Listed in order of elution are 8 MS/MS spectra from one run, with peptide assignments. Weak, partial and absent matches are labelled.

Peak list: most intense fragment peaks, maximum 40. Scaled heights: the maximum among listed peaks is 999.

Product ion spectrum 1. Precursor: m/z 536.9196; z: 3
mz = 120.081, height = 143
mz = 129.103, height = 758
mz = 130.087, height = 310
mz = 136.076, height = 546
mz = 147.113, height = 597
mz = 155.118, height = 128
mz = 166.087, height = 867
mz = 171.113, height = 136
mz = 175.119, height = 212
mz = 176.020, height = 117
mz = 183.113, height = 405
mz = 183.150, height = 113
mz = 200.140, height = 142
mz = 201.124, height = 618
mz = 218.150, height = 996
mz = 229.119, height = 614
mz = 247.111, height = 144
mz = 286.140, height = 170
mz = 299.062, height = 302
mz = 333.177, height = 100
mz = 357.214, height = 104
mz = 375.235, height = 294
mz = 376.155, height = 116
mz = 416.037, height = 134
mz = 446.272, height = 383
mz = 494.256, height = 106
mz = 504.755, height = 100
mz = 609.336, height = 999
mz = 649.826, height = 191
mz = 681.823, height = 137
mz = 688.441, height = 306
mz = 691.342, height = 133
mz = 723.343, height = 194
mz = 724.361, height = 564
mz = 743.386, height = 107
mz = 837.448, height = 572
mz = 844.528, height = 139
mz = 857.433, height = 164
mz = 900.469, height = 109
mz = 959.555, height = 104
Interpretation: VM(+15.99)DLMVHM(+31.99)ATVDAK
Est. probability: 0.30
Other contenders: VM(+15.99)DLM(+31.99)VHMATVDAK, probability 0.10; something else, probability 0.60
Ion assignments (top candidate): 129.103 = y1-H2O; 130.087 = y1-NH3; 147.113 = y1; 183.113 = b2-CH4SO; 200.140 = y2-H2O; 201.124 = y2-NH3; 218.150 = y2; 247.111 = b2; 286.140 = int. VDA; 333.177 = y3; 376.155 = int. M(+15.99)DL; 681.823 = y12(2+)

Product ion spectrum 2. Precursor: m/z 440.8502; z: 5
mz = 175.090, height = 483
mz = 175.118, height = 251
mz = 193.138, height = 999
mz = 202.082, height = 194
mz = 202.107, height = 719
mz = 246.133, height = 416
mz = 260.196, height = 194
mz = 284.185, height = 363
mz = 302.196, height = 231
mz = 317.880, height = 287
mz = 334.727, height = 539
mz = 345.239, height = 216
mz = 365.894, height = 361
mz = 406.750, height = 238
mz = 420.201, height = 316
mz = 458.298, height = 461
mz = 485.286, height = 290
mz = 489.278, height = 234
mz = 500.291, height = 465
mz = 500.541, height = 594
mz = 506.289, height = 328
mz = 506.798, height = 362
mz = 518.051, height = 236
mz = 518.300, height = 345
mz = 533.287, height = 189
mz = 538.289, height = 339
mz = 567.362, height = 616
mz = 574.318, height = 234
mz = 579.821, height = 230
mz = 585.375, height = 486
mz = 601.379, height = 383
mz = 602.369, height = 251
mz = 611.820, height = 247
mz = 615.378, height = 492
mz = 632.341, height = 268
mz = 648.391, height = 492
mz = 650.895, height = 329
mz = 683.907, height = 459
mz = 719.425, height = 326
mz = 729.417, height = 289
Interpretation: MAPRPTQLLRPAVHC(+71.04)PTIK
Est. probability: 0.35
Other contenders: something else, probability 0.65
Ion assignments: 175.090 = a2; 260.196 = y2; 458.298 = y4; 574.318 = b10-NH3(2+); 632.341 = y5

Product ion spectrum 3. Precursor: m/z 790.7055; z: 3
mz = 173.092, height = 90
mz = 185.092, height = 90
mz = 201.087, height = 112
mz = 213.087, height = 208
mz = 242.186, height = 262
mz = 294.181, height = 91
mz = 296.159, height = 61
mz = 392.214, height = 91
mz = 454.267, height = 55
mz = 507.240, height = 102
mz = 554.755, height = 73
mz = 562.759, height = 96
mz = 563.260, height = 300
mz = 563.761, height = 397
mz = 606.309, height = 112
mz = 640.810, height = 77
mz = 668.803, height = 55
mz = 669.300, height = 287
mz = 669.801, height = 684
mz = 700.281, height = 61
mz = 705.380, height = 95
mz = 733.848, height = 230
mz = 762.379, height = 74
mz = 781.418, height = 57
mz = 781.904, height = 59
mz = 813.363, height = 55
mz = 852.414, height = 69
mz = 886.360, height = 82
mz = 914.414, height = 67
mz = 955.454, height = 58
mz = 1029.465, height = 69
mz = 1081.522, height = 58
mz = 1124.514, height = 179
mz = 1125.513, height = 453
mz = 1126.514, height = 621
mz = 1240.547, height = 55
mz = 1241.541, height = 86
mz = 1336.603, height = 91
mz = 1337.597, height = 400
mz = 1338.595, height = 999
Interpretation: EALMTTVHAM(+31.99)TATQM(+15.99)VVDGTSK
Est. probability: 0.35
Other contenders: something else, probability 0.65
Ion assignments: 173.092 = a2; 201.087 = b2; 296.159 = b3-H2O; 392.214 = y4; 507.240 = y5; 606.309 = y6; 705.380 = y7; 852.414 = y8; 1081.522 = y10

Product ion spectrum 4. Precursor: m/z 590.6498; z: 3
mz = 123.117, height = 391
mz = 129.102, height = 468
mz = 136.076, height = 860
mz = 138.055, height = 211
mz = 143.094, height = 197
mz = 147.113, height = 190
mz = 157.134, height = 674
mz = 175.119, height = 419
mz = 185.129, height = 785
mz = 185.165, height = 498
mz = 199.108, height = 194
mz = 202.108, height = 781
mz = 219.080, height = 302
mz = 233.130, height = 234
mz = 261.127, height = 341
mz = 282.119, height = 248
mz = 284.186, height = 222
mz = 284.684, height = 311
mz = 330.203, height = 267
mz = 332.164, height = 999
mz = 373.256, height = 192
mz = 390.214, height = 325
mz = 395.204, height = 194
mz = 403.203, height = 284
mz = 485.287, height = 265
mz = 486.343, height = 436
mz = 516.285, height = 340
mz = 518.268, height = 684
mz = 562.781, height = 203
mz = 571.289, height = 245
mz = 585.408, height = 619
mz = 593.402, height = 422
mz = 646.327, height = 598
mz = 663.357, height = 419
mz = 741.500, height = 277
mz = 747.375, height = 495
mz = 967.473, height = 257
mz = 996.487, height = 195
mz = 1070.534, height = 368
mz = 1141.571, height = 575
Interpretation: IAM(+15.99)LAIAGH(+15.99)LTQQNTR
Est. probability: 0.70
Other contenders: something else, probability 0.30
Ion assignments: 157.134 = a2; 175.119 = y1; 185.129 = b2; 219.080 = int. AM(+15.99); 233.130 = int. M(+15.99)L-CO; 261.127 = int. M(+15.99)L; 282.119 = int. AGH(+15.99); 332.164 = b3; 390.214 = y3; 395.204 = int. IAGH(+15.99); 403.203 = int. AM(+15.99)LA; 516.285 = b5; 518.268 = y4; 562.781 = y10-NH3(2+); 571.289 = y10(2+); 646.327 = y5; 747.375 = y6; 996.487 = y8-NH3; 1070.534 = y9; 1141.571 = y10

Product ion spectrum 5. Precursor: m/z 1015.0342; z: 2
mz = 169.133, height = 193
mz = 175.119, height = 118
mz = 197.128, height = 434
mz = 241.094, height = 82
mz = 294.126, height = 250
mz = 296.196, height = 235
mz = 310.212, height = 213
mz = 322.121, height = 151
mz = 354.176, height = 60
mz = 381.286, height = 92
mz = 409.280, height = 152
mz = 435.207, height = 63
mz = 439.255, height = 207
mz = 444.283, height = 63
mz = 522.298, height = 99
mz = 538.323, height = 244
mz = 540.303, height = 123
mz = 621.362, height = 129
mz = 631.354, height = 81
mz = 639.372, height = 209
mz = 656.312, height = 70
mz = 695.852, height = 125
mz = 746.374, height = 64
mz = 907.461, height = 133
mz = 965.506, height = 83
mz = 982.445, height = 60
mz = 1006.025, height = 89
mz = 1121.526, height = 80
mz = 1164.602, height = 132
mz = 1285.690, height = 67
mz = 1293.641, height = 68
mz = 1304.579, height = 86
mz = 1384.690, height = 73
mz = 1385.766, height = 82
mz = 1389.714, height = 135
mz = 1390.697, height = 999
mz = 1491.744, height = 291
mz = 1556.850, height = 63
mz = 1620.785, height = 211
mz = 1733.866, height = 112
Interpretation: VPVLETPQ(+0.98)GSIFESNAIAR
Est. probability: 0.99
Ion assignments: 169.133 = a2; 175.119 = y1; 197.128 = b2; 296.196 = b3; 310.212 = int. PVL; 381.286 = a4; 409.280 = b4; 439.255 = int. PVLE; 538.323 = b5; 540.303 = int. PVLET; 621.362 = b6-H2O; 631.354 = y6; 639.372 = b6; 695.852 = y13(2+); 746.374 = y14(2+); 907.461 = y8; 965.506 = y18(2+); 1006.025 = precursor-H2O(2+); 1164.602 = y11; 1293.641 = y12; 1390.697 = y13; 1491.744 = y14; 1620.785 = y15; 1733.866 = y16

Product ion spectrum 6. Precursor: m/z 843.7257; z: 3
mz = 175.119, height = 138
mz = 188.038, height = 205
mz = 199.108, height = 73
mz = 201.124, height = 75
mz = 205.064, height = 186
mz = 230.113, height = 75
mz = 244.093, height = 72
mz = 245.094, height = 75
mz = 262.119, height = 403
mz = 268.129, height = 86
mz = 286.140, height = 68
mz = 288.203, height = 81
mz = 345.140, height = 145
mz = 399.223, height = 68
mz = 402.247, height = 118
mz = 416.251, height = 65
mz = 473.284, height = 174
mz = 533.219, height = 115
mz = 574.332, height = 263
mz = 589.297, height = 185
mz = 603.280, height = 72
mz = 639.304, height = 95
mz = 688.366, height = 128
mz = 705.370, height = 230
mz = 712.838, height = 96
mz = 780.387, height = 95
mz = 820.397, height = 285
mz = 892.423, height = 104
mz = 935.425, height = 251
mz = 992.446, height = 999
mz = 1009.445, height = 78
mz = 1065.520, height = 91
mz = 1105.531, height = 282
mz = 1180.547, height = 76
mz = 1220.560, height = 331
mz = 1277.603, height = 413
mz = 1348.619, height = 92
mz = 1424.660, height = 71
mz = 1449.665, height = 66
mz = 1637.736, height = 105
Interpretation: GM(+15.99)PTSLW(+3.99)VSTTQDLGDDMTANLR
Est. probability: 0.85
Other contenders: something else, probability 0.15
Ion assignments: 175.119 = y1; 199.108 = int. PT; 201.124 = int. SL; 205.064 = b2; 230.113 = int. TQ; 244.093 = int. QD; 245.094 = int. M(+15.99)P; 268.129 = int. PTS-H2O; 286.140 = int. PTS; 288.203 = y2; 345.140 = int. TQD; 399.223 = int. PTSL; 402.247 = y3; 473.284 = y4; 574.332 = y5; 589.297 = int. PTSLW(+3.99); 603.280 = b6; 688.366 = int. PTSLW(+3.99)V; 705.370 = y6; 820.397 = y7; 892.423 = b8; 935.425 = y8; 992.446 = y9; 1105.531 = y10; 1220.560 = y11; 1348.619 = y12; 1449.665 = y13; 1637.736 = y15

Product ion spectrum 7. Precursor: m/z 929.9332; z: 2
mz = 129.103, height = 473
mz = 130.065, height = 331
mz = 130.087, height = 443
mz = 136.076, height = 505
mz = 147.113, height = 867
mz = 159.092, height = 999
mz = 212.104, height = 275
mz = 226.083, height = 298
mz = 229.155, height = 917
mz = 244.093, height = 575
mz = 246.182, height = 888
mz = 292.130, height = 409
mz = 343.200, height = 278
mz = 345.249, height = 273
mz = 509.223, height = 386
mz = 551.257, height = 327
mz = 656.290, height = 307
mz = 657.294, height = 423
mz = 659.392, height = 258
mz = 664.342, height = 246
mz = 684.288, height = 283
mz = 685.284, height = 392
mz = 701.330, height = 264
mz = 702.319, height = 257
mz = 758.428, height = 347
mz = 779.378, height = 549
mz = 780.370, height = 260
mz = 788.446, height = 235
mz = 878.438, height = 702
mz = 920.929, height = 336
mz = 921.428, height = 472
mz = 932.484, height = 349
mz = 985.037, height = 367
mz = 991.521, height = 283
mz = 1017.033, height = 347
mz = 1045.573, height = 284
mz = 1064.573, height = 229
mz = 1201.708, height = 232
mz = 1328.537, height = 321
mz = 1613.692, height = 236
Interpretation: ENVDWEYLEGAWVVK and a sodium ion in place of a proton (+21.982 Da), position not fixed by the fragments
Est. probability: 0.90
Ion assignments: 129.103 = y1-H2O; 130.087 = y1-NH3; 136.076 = Y immonium; 147.113 = y1; 159.092 = W immonium; 226.083 = b2-H2O; 229.155 = y2-NH3; 244.093 = b2; 246.182 = y2; 345.249 = y3; 659.392 = y6; 920.929 = precursor-H2O(2+); 921.428 = precursor-NH3(2+); 1064.573 = y9; 1328.537 = b11; 1613.692 = b13

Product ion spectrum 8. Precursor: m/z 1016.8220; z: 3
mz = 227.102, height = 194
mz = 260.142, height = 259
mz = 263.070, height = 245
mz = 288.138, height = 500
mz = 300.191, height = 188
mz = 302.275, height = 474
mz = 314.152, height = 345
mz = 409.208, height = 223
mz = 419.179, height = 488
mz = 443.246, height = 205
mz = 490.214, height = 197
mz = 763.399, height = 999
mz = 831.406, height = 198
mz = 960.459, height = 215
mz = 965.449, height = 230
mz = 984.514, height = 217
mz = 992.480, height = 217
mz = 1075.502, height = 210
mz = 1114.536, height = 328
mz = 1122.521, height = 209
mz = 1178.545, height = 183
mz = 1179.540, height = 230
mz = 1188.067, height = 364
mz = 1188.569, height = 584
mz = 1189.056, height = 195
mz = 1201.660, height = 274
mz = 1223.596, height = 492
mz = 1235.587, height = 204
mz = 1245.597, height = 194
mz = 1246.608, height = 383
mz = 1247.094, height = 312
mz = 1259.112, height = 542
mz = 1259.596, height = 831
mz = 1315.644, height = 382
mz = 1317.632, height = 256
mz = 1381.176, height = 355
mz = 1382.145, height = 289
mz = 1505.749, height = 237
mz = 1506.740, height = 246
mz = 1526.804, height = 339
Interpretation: IC(+71.04)MLAAFGQITQHFTHWNDPSGIFDK
Est. probability: 0.40
Other contenders: something else, probability 0.60
Ion assignments: 260.142 = a2; 288.138 = b2; 409.208 = y3; 419.179 = b3; 490.214 = int. C(+71.04)MLA; 763.399 = y7; 965.449 = y16(2+); 992.480 = y9; 1114.536 = y19(2+); 1178.545 = y10; 1179.540 = y20-NH3(2+); 1188.067 = y20(2+); 1188.569 = y20(2+) isotope; 1223.596 = y21(2+); 1235.587 = b21(2+); 1259.112 = y22(2+); 1315.644 = y23(2+); 1381.176 = y24(2+)

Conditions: The sample was taken from Ectocarpus siliculosus. Sample details: strain: Ec32; material: histones from isolated nuclei; extract: acid-extracted histones, SDS-PAGE gel band, protease digest. Protease used: trypsin. Instrument and fragmentation method: Q Exactive HF-X, HCD.